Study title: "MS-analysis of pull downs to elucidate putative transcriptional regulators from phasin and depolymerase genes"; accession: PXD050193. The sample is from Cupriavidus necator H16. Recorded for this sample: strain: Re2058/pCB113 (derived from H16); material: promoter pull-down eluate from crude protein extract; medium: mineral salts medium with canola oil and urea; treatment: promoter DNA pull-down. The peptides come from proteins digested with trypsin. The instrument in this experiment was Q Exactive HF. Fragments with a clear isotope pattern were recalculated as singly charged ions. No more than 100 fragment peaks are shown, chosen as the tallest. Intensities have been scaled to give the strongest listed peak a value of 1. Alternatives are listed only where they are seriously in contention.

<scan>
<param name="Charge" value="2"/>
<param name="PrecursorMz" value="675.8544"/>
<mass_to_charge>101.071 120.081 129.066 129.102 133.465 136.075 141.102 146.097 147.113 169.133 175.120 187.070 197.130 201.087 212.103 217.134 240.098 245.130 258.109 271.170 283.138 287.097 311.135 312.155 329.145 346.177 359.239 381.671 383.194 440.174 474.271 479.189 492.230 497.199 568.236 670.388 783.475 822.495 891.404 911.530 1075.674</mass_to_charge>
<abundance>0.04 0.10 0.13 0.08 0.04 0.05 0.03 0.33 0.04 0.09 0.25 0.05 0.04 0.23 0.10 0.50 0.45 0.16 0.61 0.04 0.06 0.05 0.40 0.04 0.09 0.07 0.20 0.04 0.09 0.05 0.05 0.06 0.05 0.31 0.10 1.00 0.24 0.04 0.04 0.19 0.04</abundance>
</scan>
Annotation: y6 = 670.388; internal AEG = 258.109; b2 = 240.098; b3 = 311.135; b5 = 497.199; y1 = 175.120; y7 = 783.475; internal AE = 201.087; y3 = 359.239; y9 = 911.530; internal GA = 129.066; a2 = 212.103; b6 = 568.236; internal QAE = 329.145; internal PVDA = 383.194; internal PV-CO = 169.133; b5-H2O = 479.189; a3 = 283.138; internal EG = 187.070; y4 = 474.271; b4 = 440.174; internal PVD = 312.155; immonium Q = 101.071; internal PV = 197.130
Possible sequences:
1. [Gln->pyro-Glu]-QQAEGAIPVDAIR (near certain)
Mods: cyclisation to pyroglutamate on the N-terminus; Elemental formula: C58H95N17O20; Monoisotopic mass: 1349.6939 Da; Error: +0.2 ppm; Explained intensity: 74%; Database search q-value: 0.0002; Measured neutral mass: 1349.694 Da; Order not shown by the fragments: Q1-Q2, P8-V9, A11-I12